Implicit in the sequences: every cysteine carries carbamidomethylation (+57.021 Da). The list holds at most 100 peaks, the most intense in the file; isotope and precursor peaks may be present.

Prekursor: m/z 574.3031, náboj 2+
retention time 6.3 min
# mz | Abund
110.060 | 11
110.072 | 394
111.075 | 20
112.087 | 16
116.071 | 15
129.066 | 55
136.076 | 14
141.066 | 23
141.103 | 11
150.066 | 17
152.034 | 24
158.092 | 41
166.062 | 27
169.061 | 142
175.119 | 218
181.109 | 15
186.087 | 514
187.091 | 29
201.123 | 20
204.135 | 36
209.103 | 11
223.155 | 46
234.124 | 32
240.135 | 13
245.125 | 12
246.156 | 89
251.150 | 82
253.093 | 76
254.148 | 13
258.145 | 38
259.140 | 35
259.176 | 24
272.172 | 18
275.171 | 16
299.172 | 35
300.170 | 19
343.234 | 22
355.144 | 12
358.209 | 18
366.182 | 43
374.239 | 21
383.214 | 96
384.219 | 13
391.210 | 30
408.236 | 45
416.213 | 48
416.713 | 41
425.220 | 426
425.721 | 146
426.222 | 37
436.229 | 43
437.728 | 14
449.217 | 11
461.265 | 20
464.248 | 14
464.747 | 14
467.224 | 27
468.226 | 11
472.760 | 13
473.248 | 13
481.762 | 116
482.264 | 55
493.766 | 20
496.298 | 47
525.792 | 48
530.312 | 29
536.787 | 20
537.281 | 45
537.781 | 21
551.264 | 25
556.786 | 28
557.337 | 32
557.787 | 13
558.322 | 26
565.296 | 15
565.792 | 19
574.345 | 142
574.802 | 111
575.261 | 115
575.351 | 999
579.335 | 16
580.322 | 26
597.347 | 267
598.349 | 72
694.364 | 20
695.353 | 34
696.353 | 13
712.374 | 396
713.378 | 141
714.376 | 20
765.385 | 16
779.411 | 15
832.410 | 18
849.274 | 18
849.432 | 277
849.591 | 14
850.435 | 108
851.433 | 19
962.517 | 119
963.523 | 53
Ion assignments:
175.119 y1
246.156 y2
383.214 y3
496.298 y4
597.347 y5
712.374 y6
849.432 y7
425.220 y7^2
962.517 y8
481.762 y8^2
186.087 b2
299.172 b3
436.229 b4
765.385 b7
579.335 y5-18
580.322 y5-17
694.364 y6-18
695.353 y6-17
832.410 y7-17
416.213 y7-18^2
472.760 y8-18^2
473.248 y8-17^2
536.787 y9-18^2
537.281 y9-17^2
169.061 b2-17
158.092 a2
408.236 a4
565.296 precursor-18^2
565.792 precursor-17^2
181.109 internal-HA-28
209.103 internal-HA
223.155 internal-LH-28
251.150 internal-LH
253.093 internal-HD
467.224 internal-LHDT
110.072 imm. H
112.087 imm. R-17
111.075 imm. H M+1
187.091 b2 M+1
384.219 y3 M+1
416.713 y7-18^2 M+1
425.721 y7^2 M+1
426.222 y7^2 M+2
468.226 internal-LHDT M+1
482.264 y8^2 M+1
537.781 y9-17^2 M+1
598.349 y5 M+1
696.353 y6-17 M+1
713.378 y6 M+1
714.376 y6 M+2
850.435 y7 M+1
851.433 y7 M+2
963.523 y8 M+1
Proposed peptide: GQLHDTLHAR (99%)
Modifications: none | Monoisotopic mass: 1146.5894 Da | Mass error: +2.0 ppm | Cleavages seen: 8 of 9 | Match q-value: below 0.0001 | Protein match: Flagellar radial spoke protein 1 (RSP1, Q27YU0) | Protein positions: 42-51 | Protein's organism: Chlamydomonas reinhardtii

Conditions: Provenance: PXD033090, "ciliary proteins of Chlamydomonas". Material from Chlamydomonas reinhardtii was analysed. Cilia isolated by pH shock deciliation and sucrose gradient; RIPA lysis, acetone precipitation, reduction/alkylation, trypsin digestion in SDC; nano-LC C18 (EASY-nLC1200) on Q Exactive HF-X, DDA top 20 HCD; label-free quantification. Sample details: strain: 21gr (CC-1690, mt+); genotype: wild type; material: cilia. The proteins were cleaved with trypsin. MS/MS fragmentation: HCD.